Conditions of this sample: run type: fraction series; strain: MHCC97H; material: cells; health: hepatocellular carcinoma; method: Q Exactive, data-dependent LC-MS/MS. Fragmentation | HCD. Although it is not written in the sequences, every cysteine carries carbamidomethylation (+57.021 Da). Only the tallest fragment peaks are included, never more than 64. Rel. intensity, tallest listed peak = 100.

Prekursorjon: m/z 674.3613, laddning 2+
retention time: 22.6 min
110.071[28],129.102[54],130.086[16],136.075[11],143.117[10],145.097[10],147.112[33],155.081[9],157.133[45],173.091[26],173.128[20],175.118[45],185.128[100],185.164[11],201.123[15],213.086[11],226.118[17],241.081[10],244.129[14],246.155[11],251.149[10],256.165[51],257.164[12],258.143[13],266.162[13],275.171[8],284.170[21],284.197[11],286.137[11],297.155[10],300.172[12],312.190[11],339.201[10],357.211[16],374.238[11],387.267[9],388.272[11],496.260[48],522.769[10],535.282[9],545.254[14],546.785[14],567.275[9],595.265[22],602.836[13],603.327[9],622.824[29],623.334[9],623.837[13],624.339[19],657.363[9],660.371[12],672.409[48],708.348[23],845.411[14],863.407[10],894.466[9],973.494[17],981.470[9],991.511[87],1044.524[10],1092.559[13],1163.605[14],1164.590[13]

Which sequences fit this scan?
  IAATPSCHLLHK [near certain, 99%]

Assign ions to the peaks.
185.128 = b2; 991.511 = y8; 129.102 = y1-H2O; 256.165 = b3; 496.260 = y8++; 157.133 = a2; 147.112 = y1; 110.071 = immonium H; 173.091 = int. AT; 708.348 = int. PSCHLL; 595.265 = int. PSCHL; 284.170 = y2; 973.494 = y8-H2O; 226.118 = int. AAT-H2O; 130.086 = y1-NH3; 357.211 = b4; 1163.605 = y10; 546.785 = y9++; 244.129 = int. AAT; 1092.559 = y9; 266.162 = y2-H2O; 286.137 = int. TPS; 145.097 = int. AT-CO; 251.149 = int. HL; 339.201 = b4-H2O; 155.081 = int. AT-H2O; 894.466 = y7

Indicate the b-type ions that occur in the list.
b2, b3 and b4.

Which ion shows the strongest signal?
The annotation at m/z 185.128 is b2, which stands for the first 2 residues (IA), charge 1+.

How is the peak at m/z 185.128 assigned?
At m/z 185.128: b2, corresponding to the first 2 residues (IA), charge 1+.